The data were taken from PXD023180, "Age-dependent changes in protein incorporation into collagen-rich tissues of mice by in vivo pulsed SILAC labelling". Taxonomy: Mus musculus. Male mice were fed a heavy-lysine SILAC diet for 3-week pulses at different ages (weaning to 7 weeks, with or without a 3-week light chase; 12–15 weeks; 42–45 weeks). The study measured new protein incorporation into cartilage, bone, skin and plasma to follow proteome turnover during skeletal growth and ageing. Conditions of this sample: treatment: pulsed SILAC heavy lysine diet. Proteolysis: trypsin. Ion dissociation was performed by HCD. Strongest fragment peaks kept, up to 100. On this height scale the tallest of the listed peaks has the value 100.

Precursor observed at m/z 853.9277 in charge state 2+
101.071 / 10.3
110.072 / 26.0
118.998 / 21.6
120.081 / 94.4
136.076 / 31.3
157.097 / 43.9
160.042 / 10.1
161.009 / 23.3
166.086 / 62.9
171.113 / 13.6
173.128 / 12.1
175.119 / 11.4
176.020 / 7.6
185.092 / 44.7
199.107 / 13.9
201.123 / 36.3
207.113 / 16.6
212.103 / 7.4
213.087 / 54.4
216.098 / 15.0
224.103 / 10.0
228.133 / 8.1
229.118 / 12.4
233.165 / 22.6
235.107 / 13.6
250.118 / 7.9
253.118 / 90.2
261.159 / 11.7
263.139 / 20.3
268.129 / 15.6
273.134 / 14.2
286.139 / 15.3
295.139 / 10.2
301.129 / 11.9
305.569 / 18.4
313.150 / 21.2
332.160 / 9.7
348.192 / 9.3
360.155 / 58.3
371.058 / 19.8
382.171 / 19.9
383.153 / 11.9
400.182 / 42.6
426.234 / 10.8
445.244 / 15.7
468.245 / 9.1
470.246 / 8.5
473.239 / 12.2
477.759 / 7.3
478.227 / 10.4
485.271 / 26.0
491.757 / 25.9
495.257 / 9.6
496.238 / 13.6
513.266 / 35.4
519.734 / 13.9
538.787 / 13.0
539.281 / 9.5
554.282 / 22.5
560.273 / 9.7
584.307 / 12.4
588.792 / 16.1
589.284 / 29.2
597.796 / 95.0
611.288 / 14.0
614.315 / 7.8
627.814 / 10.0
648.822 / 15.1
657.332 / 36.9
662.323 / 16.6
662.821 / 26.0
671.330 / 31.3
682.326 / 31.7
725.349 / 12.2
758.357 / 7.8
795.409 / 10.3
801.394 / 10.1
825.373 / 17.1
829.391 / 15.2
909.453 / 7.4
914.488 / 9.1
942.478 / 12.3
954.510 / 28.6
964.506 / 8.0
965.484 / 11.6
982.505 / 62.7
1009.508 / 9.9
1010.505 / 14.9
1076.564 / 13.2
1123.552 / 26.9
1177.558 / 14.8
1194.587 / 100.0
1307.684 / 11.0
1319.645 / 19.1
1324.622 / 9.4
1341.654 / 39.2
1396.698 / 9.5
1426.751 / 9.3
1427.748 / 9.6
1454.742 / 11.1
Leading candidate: SPTNLANRQPDFISF (almost certain)
Theoretical neutral mass: 1705.8424 Da
Bonds covered: 11 of 14
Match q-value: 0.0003
Protein: Basement membrane-specific heparan sulfate proteoglycan core protein (Hspg2, Q05793)
Species: Mus musculus
Measured neutral mass: 1705.841 Da
Order not shown by the fragments: S1-P2, R8-Q9, P10-D11
Fragment matches:
166.086: y1
253.118: y2
725.349: y6
1009.508: y8
1123.552: y9
1307.684: y11
185.092: b2
286.139: b3
400.182: b4
513.266: b5
584.307: b6
982.505: b9
491.757: b9²⁺
1194.587: b11
597.796: b11²⁺
1341.654: b12
671.330: b12²⁺
1454.742: b13
235.107: y2-H2O
348.192: y3-H2O
268.129: b3-H2O
382.171: b4-H2O
383.153: b4-NH3
495.257: b5-H2O
496.238: b5-NH3
965.484: b9-NH3
1177.558: b11-NH3
588.792: b11-H2O²⁺
589.284: b11-NH3²⁺
1324.622: b12-NH3
662.323: b12-H2O²⁺
662.821: b12-NH3²⁺
157.097: a2
485.271: a5
954.510: a9
1426.751: a13
171.113: int. PT-CO
173.128: int. IS-CO
199.107: int. PT
201.123: int. IS
213.087: int. PD
216.098: int. TN
228.133: int. NL
233.165: int. FI-CO
261.159: int. FI
295.139: int. PTN-H2O
313.150: int. PTN
360.155: int. PDF
426.234: int. PTNL
470.246: int. ANRQ
473.239: int. PDFI
560.273: int. PDFIS
101.071: imm(Q)
120.081: imm(F)
1427.748: a13 isotope